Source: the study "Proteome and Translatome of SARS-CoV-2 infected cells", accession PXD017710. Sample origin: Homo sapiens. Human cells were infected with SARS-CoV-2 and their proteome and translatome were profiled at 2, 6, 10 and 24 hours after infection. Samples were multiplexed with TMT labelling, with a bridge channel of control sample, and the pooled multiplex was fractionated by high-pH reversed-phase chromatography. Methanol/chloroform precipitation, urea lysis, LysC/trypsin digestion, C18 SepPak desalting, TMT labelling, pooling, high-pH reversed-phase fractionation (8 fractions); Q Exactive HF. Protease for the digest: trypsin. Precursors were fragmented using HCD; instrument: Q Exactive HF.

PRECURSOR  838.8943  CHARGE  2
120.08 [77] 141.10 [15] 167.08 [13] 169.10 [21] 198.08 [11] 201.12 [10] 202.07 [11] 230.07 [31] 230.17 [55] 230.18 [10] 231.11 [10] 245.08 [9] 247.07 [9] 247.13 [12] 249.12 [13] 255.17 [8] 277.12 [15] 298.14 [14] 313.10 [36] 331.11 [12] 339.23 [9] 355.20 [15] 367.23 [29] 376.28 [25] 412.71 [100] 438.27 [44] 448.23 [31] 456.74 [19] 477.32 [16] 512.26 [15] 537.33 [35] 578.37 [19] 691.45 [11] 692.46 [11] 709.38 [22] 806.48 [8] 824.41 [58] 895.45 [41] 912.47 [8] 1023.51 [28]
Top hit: (tmt)-HAVGDDAQFEMDI (prob. 0.99)
Modified residues: a TMT 6/10/11-plex tag on the N-terminus; Formula: C69[13C]4H110N17[15N]O25S; Intensity explained: 64%; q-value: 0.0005; Protein match: Eukaryotic translation initiation factor 4E-binding protein 2 (EIF4EBP2, Q13542); Location: 108-120; Observed mass: 1675.774 Da
Annotated peaks:
120.08 [77] [Imm-F] 141.10 [15] [?] 167.08 [13] [?] 169.10 [21] [?] 198.08 [11] [?] 201.12 [10] [?] 202.07 [11] [?] 230.07 [31] [?] 230.17 [55] [whole tag] 230.18 [10] [?] 231.11 [10] [?] 245.08 [9] [?] 247.07 [9] [MD internal] 247.13 [12] [y2] 249.12 [13] [FE-CO internal] 255.17 [8] [?] 277.12 [15] [FE internal] 298.14 [14] [?] 313.10 [36] [?] 331.11 [12] [?] 339.23 [9] [a1] 355.20 [15] [?] 367.23 [29] [b1] 376.28 [25] [?] 412.71 [100] [b6++] 438.27 [44] [b2] 448.23 [31] [b7++] 456.74 [19] [?] 477.32 [16] [?] 512.26 [15] [b8++] 537.33 [35] [b3] 578.37 [19] [?] 691.45 [11] [?] 692.46 [11] [?] 709.38 [22] [b5] 806.48 [8] [?] 824.41 [58] [b6] 895.45 [41] [b7] 912.47 [8] [?] 1023.51 [28] [b8]